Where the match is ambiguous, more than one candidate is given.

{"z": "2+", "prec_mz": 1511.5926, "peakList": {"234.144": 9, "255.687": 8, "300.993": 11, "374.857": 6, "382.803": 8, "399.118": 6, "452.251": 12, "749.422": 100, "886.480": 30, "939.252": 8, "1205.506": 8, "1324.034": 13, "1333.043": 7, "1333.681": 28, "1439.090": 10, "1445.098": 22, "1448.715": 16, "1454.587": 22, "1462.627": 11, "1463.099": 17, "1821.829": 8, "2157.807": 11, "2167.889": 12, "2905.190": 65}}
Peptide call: SGVS(ph)SDNEDDDDEEDGNYLHPSLFASK, long shot / SGVSS(ph)DNEDDDDEEDGNYLHPSLFASK, long shot / S(ph)GVSSDNEDDDDEEDGNYLHPSLFASK, long shot
Protein match: Splicing factor, suppressor of white-apricot homolog (SFSWAP, Q12872)
Residues: 279-305
Protein's organism: Homo sapiens
Precursor neutral mass: 3021.171 Da
Assigned peaks (first sequence): [(749.422, "y7"), (886.480, "y8"), (1333.681, "y12"), (1448.715, "y13"), (452.251, "y4"), (234.144, "y2"), (1205.506, "y21++"), (1821.829, "y16")]

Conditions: Sample origin: Homo sapiens. Proteins were cut into peptides with trypsin. Instrument for these spectra: Q Exactive HF-X. Multiply charged fragments may be listed at their singly charged m/z, since the data were charge-deconvoluted.